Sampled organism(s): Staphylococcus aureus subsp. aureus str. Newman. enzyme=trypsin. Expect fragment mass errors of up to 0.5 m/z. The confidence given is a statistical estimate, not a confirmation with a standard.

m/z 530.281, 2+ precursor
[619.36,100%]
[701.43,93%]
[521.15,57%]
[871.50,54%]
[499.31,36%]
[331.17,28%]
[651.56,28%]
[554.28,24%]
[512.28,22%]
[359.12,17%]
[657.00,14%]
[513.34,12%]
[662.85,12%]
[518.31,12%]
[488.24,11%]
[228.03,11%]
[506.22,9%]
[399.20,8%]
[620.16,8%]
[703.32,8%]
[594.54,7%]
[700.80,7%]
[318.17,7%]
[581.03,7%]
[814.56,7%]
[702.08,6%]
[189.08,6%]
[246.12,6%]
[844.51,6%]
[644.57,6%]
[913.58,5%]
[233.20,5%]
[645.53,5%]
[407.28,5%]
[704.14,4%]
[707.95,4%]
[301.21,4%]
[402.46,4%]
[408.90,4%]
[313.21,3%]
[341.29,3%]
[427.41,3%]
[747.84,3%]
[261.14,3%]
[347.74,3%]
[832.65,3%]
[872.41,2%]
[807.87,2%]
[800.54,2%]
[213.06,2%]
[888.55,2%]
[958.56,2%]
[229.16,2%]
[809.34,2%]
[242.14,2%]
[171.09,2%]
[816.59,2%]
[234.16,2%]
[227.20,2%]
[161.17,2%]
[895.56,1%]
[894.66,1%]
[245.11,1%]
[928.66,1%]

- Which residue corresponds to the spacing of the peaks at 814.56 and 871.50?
  With a residue mass of 57.02, glycine (G) matches the gap of 56.94.

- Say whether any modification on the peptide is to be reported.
  Yes, list oxidation on M7.

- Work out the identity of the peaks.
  {"407.28": "y(3) +M[Oxidation]IK", "554.28": "y(4) +F", "701.43": "y(5) +F", "814.56": "y(6) +I", "871.50": "y(7) +G", "189.08": "b(2) +TS", "246.12": "b(3) +G", "359.12": "b(4) +I", "506.22": "b(5) +F", "913.58": "b(8) +FM[Oxidation]I", "171.09": "b(2)-H2O", "228.03": "b(3)-H2O", "341.29": "b(4)-H2O", "488.24": "b(5)-H2O", "331.17": "a(4)", "521.15": "precursor-H2O²⁺", "872.41": "y(7)+i"}

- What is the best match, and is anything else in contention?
  TSGIFFM[Oxidation]IK
ID confidence: 99%
Alternative assignments: none

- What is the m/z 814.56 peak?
  The ion y(6) gives the peak at m/z 814.56; it corresponds to the last 6 residues (IFFMIK), charge 1+.

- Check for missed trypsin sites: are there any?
  Missed sites: 0.

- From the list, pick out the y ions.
  y3, y4, y5, y6 and y7.